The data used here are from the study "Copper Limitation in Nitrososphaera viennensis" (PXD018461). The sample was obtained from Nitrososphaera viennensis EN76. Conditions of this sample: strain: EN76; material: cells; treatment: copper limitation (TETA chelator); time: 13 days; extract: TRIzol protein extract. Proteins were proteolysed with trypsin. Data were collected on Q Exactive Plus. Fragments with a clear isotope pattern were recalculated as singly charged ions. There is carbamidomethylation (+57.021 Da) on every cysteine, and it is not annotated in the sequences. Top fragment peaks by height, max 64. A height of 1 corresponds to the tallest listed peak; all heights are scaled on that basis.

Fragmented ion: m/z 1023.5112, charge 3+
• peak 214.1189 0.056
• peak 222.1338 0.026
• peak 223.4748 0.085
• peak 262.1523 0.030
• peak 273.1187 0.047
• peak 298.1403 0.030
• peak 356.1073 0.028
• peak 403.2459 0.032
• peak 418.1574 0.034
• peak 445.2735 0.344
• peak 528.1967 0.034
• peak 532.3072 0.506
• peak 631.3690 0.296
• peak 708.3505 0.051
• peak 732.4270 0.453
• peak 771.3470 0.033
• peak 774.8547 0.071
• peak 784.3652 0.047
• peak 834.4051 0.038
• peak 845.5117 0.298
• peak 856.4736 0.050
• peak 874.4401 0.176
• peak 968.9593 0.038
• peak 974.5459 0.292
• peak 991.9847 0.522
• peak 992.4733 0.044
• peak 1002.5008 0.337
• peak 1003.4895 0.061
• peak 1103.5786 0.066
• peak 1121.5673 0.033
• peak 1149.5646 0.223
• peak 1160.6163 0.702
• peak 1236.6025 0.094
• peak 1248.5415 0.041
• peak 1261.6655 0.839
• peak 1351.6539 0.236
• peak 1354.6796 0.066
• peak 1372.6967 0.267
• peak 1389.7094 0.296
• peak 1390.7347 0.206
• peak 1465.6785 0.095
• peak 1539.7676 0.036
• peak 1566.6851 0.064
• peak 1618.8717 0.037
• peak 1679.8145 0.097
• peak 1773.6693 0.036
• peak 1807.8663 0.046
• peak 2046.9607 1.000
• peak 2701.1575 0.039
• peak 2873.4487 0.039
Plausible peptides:
  FVRIDNEQFSDNTLQTGEELTVSGQLK, 99%
Theoretical neutral mass: 3067.5098 Da | Error: +0.6 ppm | Species: Nitrososphaera viennensis | Stretches of unproven order: F1-R3, I4-E7, T13-L14, G24-K27
Ion assignments:
• peak 214.1189 0.056 [none]
• peak 222.1338 0.026 [none]
• peak 223.4748 0.085 [none]
• peak 262.1523 0.030 [none]
• peak 273.1187 0.047 [int(SGQ)]
• peak 298.1403 0.030 [none]
• peak 356.1073 0.028 [none]
• peak 403.2459 0.032 [b3]
• peak 418.1574 0.034 [int(SDNT)]
• peak 445.2735 0.344 [y4]
• peak 528.1967 0.034 [none]
• peak 532.3072 0.506 [y5]
• peak 631.3690 0.296 [y6]
• peak 708.3505 0.051 [none]
• peak 732.4270 0.453 [y7]
• peak 771.3470 0.033 [none]
• peak 774.8547 0.071 [b13-H2O++]
• peak 784.3652 0.047 [none]
• peak 834.4051 0.038 [none]
• peak 845.5117 0.298 [y8]
• peak 856.4736 0.050 [none]
• peak 874.4401 0.176 [b7]
• peak 968.9593 0.038 [none]
• peak 974.5459 0.292 [y9]
• peak 991.9847 0.522 [none]
• peak 992.4733 0.044 [none]
• peak 1002.5008 0.337 [b8]
• peak 1003.4895 0.061 [none]
• peak 1103.5786 0.066 [y10]
• peak 1121.5673 0.033 [a9]
• peak 1149.5646 0.223 [b9]
• peak 1160.6163 0.702 [y11]
• peak 1236.6025 0.094 [b10]
• peak 1248.5415 0.041 [none]
• peak 1261.6655 0.839 [y12]
• peak 1351.6539 0.236 [b11]
• peak 1354.6796 0.066 [none]
• peak 1372.6967 0.267 [y13-NH3]
• peak 1389.7094 0.296 [y13]
• peak 1390.7347 0.206 [none]
• peak 1465.6785 0.095 [b12]
• peak 1539.7676 0.036 [none]
• peak 1566.6851 0.064 [none]
• peak 1618.8717 0.037 [none]
• peak 1679.8145 0.097 [b14]
• peak 1773.6693 0.036 [none]
• peak 1807.8663 0.046 [b15]
• peak 2046.9607 1.000 [none]
• peak 2701.1575 0.039 [none]
• peak 2873.4487 0.039 [none]